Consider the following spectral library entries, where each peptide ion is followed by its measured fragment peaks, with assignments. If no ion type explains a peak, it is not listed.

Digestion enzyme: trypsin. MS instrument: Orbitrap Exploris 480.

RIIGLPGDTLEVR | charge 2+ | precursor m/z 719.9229
175.119 | 2 y(1) / 274.188 | 4 y(2) / 553.382 | 1 b(5) /
617.362 | 4 y(5) / 822.483 | 5 b(8) / 886.462 | 2 y(8) /
923.532 | 1 b(9) / 1056.568 | 1 y(10) / 1137.666 | 1 a(11) /
1165.657 | 6 b(11) / 1169.655 | 1 y(11) / 1264.727 | 1 b(12) /
1282.737 | 2 y(12) / 1438.834 | 100 p
Confidence in the match: almost certain, 99%

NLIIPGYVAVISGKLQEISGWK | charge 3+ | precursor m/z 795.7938
136.076 | 13 imm(Y) / 155.081 | 10 internal-PG / 200.139 | 100 a(2) /
228.134 | 82 b(2) / 263.139 | 10 internal-YV / 313.224 | 9 a(3) /
318.145 | 35 internal-PGY / 341.218 | 96 b(3) / 417.213 | 30 internal-PGYV /
477.246 | 18 y(4) / 488.250 | 54 internal-PGYVA / 587.319 | 44 internal-PGYVAV /
590.330 | 10 y(5) / 719.372 | 9 y(6) / 847.432 | 11 y(7) /
960.514 | 20 y(8) / 1088.613 | 9 y(9) / 1145.631 | 40 y(10) /
1232.662 | 99 y(11) / 1345.747 | 100 y(12) / 1444.815 | 52 y(13) /
1515.852 | 81 y(14) / 1614.924 | 33 y(15) / 1777.981 | 11 y(16) /
1835.001 | 26 y(17) / 1915.040 | 11 y(18)-NH3 / 2045.141 | 84 y(19) /
2158.231 | 12 y(20)
Confidence in the match: highly likely, 90%

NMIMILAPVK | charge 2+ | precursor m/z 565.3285
129.102 | 6 y(1)-H2O / 141.102 | 11 internal-AP-CO / 147.113 | 16 y(1) /
157.133 | 24 internal-LA-CO / 169.097 | 21 internal-AP / 169.134 | 7 internal-PV-CO /
185.128 | 34 internal-LA / 197.129 | 8 internal-PV / 217.137 | 14 internal-MI-CO /
218.096 | 59 a(2) / 229.064 | 6 b(2)-NH3 / 245.132 | 18 internal-MI /
246.091 | 47 b(2) / 246.181 | 5 y(2) / 282.181 | 13 internal-LAP /
298.213 | 6 internal-ILA / 343.234 | 88 y(3) / 358.216 | 22 internal-IMI /
359.175 | 33 b(3) / 414.271 | 41 y(4) / 429.253 | 12 internal-MILA /
527.355 | 31 y(5) / 640.438 | 37 y(6) / 771.478 | 100 y(7) /
884.563 | 62 y(8)
Confidence in the match: almost certain, 99%

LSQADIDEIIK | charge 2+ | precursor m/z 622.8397
129.102 | 22 y(1)-H2O / 130.086 | 8 y(1)-NH3 / 147.113 | 19 y(1) /
173.128 | 19 a(2) / 183.113 | 6 b(2)-H2O / 201.123 | 17 b(2) /
216.098 | 16 internal-SQ / 245.077 | 6 internal-DE / 260.197 | 17 y(2) /
311.171 | 10 b(3)-H2O / 358.161 | 13 internal-IDE / 373.281 | 10 y(3) /
383.192 | 6 b(4)-NH3 / 471.244 | 6 internal-IDEI / 473.187 | 16 internal-DIDE /
502.323 | 17 y(4) / 617.350 | 38 y(5) / 730.434 | 29 y(6) /
845.461 | 57 y(7) / 916.497 | 100 y(8) / 1026.543 | 56 y(9)-H2O /
1027.530 | 30 y(9)-NH3 / 1044.555 | 19 y(9) / 1113.576 | 8 y(10)-H2O /
1114.566 | 6 y(10)-NH3 / 1131.588 | 39 y(10)
Confidence in the match: almost certain, 99%

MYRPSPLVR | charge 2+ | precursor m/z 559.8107
175.119 | 5 y(1) / 267.117 | 2 a(2) / 451.212 | 3 b(3) /
635.297 | 2 b(5) / 668.408 | 14 y(6) / 807.483 | 4 y(7)-NH3 /
817.438 | 3 a(7) / 845.433 | 7 b(7) / 916.507 | 5 a(8) /
944.502 | 4 b(8) / 970.547 | 2 y(8)-NH3 / 1118.611 | 100 p
Confidence in the match: almost certain, 99%

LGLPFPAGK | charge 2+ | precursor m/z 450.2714
120.081 | 22 imm(F) / 129.102 | 26 y(1)-H2O / 130.086 | 8 y(1)-NH3 /
143.118 | 5 a(2) / 147.113 | 14 y(1) / 171.113 | 14 b(2) /
204.134 | 8 y(2) / 217.134 | 10 internal-PF-CO / 245.129 | 11 internal-PF /
275.172 | 5 y(3) / 354.214 | 7 y(4)-H2O / 372.224 | 99 y(4) /
413.218 | 4 internal-PFPA / 519.293 | 16 y(5) / 616.345 | 100 y(6) /
786.451 | 17 y(8)
Confidence in the match: almost certain, 99%